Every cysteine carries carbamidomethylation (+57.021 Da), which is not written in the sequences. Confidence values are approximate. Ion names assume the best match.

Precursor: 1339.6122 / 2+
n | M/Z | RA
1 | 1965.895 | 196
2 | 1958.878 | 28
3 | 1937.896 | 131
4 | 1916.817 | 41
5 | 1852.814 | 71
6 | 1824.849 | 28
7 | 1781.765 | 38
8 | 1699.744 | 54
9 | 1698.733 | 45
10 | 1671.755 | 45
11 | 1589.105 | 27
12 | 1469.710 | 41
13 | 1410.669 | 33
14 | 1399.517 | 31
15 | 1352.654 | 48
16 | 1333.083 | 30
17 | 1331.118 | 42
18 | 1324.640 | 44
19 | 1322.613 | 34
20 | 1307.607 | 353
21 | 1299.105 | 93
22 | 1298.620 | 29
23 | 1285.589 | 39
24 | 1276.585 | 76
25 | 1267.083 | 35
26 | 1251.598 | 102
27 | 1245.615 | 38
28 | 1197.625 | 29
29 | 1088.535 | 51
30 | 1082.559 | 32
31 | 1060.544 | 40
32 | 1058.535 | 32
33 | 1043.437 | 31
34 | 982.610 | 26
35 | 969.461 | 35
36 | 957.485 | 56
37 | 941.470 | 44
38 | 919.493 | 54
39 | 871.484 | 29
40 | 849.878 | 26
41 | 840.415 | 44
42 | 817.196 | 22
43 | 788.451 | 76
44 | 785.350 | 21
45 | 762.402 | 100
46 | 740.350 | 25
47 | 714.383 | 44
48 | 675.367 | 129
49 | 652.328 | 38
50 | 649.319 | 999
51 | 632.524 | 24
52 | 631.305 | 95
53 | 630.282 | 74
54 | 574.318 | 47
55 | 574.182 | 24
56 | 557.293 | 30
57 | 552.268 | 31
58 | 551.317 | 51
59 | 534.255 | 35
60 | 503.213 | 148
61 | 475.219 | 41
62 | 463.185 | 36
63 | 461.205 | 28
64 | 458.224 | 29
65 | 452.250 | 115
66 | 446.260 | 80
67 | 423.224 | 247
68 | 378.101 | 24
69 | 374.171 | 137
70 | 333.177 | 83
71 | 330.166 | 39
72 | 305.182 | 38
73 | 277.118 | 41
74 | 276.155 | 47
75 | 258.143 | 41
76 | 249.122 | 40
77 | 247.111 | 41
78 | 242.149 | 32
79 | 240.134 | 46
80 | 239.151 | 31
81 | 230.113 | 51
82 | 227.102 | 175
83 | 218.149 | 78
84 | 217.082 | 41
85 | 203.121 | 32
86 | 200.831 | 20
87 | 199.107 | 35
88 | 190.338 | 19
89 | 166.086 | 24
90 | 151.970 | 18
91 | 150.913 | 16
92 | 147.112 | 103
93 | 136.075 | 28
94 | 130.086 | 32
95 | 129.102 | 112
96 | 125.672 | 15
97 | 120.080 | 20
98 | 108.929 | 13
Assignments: 147.11 -> y1 +K; 276.16 -> y2 +E; 423.22 -> y3 +F; 552.27 -> y4 +E; 649.32 -> y5 +P; 762.40 -> y6 +L; 630.28 -> b5; 840.42 -> b7 +PL; 941.47 -> b8 +T; 1088.54 -> b9 +F; 1251.60 -> b10 +Y; 1352.65 -> b11 +T; 785.35 -> b13^2 +GC; 1698.73 -> b14 +E; 849.88 -> b14^2; 1916.82 -> b16 +M[+15.9949]A; 129.10 -> y1-H2O; 130.09 -> y1-NH3; 258.14 -> y2-H2O; 534.26 -> y4-H2O; 631.31 -> y5-H2O; 1852.81 -> b16-CH4SO; 1965.90 -> b17-CH4SO; 1060.54 -> a9; 1307.61 -> parent-CH4SO^2; 374.17 -> internal-PEF; 461.21 -> internal-EM[+15.9949]AL; 503.21 -> internal-PEFE; 120.08 -> immonium F; 136.08 -> immonium Y; 1699.74 -> b14 iso1
Sequence: TEENRPLTFYTGCEM[+15.9949]ALPEFEK (prob. 99%)
Modified residues: oxidation on M15; Elemental formula: C117H176N28O40S2; Theoretical neutral mass: 2677.2040 Da; Explained intensity: 54%; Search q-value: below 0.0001

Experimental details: The sample analysed here came from Prevotella intermedia ATCC 25611 = DSM 20706. Recorded for this sample: strain: ATCC 25611. Digest: trypsin. Instrument used: Orbitrap Fusion Lumos.